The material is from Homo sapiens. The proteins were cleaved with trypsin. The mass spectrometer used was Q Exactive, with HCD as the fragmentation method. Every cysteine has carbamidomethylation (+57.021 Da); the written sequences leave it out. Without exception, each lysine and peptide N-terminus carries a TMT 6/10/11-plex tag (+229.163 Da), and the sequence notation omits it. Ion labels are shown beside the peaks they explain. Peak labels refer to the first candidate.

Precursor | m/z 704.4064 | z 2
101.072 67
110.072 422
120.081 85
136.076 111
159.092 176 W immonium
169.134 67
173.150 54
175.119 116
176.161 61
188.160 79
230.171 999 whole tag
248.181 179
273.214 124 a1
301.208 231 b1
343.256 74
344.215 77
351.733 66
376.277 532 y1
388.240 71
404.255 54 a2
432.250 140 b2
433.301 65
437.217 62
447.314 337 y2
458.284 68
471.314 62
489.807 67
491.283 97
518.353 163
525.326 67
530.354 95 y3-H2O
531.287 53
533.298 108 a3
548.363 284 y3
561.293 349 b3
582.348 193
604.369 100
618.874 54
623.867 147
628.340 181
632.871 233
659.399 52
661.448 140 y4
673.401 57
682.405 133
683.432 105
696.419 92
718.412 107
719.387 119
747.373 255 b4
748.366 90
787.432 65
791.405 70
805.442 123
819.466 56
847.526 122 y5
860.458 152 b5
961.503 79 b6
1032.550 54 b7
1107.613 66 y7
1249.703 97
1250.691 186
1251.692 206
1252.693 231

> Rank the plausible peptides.
1) AMEWITAK (prob. 0.99)

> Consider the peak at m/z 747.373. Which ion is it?
The ion observed at m/z 747.373 is b4. It represents the first 4 residues (AMEW), charge 1+.

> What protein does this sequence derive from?
ATP-dependent 6-phosphofructokinase, platelet type (PFKP, Q01813), residues 693 to 700.